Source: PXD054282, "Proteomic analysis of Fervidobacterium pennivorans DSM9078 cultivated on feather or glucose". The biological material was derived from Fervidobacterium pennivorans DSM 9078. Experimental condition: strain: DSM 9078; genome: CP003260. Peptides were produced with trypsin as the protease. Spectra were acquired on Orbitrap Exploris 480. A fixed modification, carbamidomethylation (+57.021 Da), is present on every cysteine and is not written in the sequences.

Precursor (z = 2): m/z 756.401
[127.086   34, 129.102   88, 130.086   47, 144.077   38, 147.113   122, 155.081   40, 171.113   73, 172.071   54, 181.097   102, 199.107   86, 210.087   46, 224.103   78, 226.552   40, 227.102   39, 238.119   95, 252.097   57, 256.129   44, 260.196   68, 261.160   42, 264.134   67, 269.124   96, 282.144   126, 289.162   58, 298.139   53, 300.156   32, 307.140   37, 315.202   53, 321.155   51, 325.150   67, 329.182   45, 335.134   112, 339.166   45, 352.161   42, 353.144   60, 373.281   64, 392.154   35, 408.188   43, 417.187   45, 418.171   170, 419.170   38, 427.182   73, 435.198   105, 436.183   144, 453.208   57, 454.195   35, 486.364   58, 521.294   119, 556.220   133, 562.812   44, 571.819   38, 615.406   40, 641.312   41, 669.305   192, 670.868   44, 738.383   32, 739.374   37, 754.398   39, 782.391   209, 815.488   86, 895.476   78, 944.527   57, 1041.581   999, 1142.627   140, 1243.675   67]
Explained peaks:
147.113 y1
260.196 y2
373.281 y3
486.364 y4
615.406 y5
815.488 y7
944.527 y8
1041.581 y9
521.294 y9(2+)
1142.627 y10
571.819 y10(2+)
1243.675 y11
670.868 y12(2+)
172.071 b2
269.124 b3
129.102 y1-18
130.086 y1-17
562.812 y10-18(2+)
252.097 b3-17
352.161 b4-18
353.144 b4-17
453.208 b5-18
454.195 b5-17
144.077 a2
127.086 int GP-28
155.081 int GP
171.113 int PT-28
181.097 int PT-18
199.107 int PT
227.102 int PE
238.119 int GPT-18
256.129 int GPT
282.144 int PTT-18
298.139 int PEA
300.156 int PTT
427.182 int PEAE
556.220 int PEAEE
669.305 int PEAEEI
Sequence: NGPTTPEAEEILIK
Estimated confidence: firm, 99%
Elemental formula: C66H110N16O24; Calculated mass: 1510.7879 Da; Backbone bonds with an ion: 11 of 13; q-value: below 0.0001; Organism: Fervidobacterium pennivorans; Cleavage: one end was not made by the enzyme; Order not fixed by the main ion series: N1-G2, A8-E9